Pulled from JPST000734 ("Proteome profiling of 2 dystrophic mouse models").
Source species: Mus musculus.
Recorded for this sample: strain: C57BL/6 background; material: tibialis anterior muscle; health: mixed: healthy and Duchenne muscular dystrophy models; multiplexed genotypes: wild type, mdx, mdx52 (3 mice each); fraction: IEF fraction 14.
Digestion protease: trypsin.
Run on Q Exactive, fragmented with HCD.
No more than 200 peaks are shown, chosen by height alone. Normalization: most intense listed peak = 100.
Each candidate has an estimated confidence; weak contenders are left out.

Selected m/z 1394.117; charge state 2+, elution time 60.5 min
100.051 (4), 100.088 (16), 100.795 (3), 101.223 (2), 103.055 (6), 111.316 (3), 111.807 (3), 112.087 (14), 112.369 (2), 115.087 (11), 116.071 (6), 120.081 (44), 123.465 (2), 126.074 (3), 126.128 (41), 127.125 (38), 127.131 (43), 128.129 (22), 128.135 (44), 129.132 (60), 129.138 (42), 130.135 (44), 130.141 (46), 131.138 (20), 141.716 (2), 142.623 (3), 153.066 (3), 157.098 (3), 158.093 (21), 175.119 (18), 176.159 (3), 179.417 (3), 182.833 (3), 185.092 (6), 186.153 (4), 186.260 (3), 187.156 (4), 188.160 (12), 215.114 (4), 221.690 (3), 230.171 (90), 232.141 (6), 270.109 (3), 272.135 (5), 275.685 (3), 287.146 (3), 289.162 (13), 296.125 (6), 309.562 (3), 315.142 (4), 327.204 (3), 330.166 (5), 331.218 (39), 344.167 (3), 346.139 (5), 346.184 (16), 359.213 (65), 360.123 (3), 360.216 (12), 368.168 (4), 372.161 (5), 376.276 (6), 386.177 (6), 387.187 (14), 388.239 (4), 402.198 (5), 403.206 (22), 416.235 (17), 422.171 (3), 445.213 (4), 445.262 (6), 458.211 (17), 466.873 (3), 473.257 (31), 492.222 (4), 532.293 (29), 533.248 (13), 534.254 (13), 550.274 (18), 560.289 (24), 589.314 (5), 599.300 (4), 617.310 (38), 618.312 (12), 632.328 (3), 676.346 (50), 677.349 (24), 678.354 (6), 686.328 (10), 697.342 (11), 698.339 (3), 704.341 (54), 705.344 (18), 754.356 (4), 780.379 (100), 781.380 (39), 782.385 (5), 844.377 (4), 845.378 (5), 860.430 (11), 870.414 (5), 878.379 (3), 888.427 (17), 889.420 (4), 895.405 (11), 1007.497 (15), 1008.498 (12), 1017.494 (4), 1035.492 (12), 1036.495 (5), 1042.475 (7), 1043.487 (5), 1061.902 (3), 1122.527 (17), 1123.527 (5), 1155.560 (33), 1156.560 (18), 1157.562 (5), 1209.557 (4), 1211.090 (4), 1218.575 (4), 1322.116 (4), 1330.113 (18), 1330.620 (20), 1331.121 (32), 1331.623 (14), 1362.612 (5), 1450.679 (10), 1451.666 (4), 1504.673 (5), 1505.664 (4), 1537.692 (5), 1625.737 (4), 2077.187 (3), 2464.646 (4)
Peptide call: (+229.16)-EGGSGSPSFSSPM(+15.99)DIFDM(+15.99)FFGGGGR
Confidence: firm, 99%
Molecular formula: C118[13C]4H176N29[15N]O41S2
Monoisotopic mass: 2786.2155 Da
Share of listed intensity explained: 80%
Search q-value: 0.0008
Precursor neutral mass: 2786.219 Da
Order not shown by the fragments: P7-S8, P12-D17
Interpreted peaks: immonium R-NH3 (112.09); immonium F (120.08); reporter ion (126.13); reporter ion (127.13); reporter ion (127.13); reporter ion (128.13); reporter ion (128.14); reporter ion (129.13); reporter ion (129.14); reporter ion (130.14); reporter ion (130.14); reporter ion (131.14); internal SP-CO (157.10); y1-NH3 (158.09); y1 (175.12); internal SP (185.09); y2-NH3 (215.11); tag ion (230.17); y2 (232.14); y3-NH3 (272.14); y3 (289.16); a1 (331.22); y4 (346.18); b1 (359.21); internal PM(+15.99)D (360.12); b1 isotope (360.22); y5-NH3 (386.18); a2 (388.24); y5 (403.21); b2 (416.24); a3 (445.26); b3 (473.26); a4 (532.29); y6-NH3 (533.25); y6 (550.27); b4 (560.29); a5 (589.31); b5-H2O (599.30); b5 (617.31); b5 isotope (618.31); a6 (676.35); a6 isotope (677.35); a6 2nd isotope (678.35); b6-H2O (686.33); y7 (697.34); y7 isotope (698.34); b6 (704.34); b6 isotope (705.34); y8-CH4SO (780.38); y8-CH4SO isotope (781.38); y8-CH4SO 2nd isotope (782.39); y8 (844.38); a8 (860.43); b8-H2O (870.41); b8 (888.43); y9-CH4SO (895.41); a9 (1007.50); a9 isotope (1008.50); b9-H2O (1017.49); b9 (1035.49); b9 isotope (1036.50); y10-CH4SO (1042.48); y10-CH4SO isotope (1043.49); b10 (1122.53); b10 isotope (1123.53); y11-CH4SO (1155.56); y11-CH4SO isotope (1156.56); y11-CH4SO 2nd isotope (1157.56); b11 (1209.56); b14-CH4SO (1504.67); b14-CH4SO isotope (1505.66)